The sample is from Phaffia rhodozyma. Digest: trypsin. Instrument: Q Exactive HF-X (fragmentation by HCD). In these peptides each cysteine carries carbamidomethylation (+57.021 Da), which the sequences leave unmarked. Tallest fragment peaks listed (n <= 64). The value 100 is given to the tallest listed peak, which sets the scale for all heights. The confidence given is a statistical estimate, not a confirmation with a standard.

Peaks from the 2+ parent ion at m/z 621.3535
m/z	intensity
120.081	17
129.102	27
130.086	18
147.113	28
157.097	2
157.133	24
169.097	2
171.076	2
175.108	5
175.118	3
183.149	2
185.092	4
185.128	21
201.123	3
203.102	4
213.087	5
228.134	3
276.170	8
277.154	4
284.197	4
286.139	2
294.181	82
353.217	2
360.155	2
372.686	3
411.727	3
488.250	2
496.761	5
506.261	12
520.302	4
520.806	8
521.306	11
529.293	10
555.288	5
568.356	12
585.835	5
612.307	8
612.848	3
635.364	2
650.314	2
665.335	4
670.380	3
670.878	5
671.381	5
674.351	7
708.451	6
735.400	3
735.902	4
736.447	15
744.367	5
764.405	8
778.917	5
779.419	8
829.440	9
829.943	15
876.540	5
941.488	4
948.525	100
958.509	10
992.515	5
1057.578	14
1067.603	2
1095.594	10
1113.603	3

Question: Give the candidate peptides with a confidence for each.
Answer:
#1 ALVQRPAPDFK: 99%

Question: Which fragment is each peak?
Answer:
* 147.113 = y_1
* 294.181 = y_2
* 506.261 = y_4
* 674.351 = y_6
* 958.509 = y_8
* 1057.578 = y_9
* 529.293 = y_9^2
* 585.835 = y_10^2
* 185.128 = b_2
* 284.197 = b_3
* 568.356 = b_5
* 736.447 = b_7
* 948.525 = b_9
* 1095.594 = b_10
* 129.102 = y_1-H2O
* 130.086 = y_1-NH3
* 277.154 = y_2-NH3
* 488.250 = y_4-H2O
* 941.488 = y_8-NH3
* 276.170 = b_5-NH3^2
* 157.133 = a_2
* 708.451 = a_7
* 1067.603 = a_10
* 169.097 = int(PA)
* 185.092 = int(PD-CO)
* 213.087 = int(PD)
* 228.134 = int(VQ)
* 360.155 = int(PDF)
* 120.081 = immonium F

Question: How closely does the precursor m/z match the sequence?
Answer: Theory gives m/z 621.3537; the error is then -0.3 ppm.

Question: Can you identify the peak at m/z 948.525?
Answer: The identity of the m/z 948.525 peak is b_9: the first 9 residues (ALVQRPAPD), charge 1+.

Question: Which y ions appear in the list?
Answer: y1, y2, y4, y6, y8, y9 and y10.

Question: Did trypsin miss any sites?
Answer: Count: 0.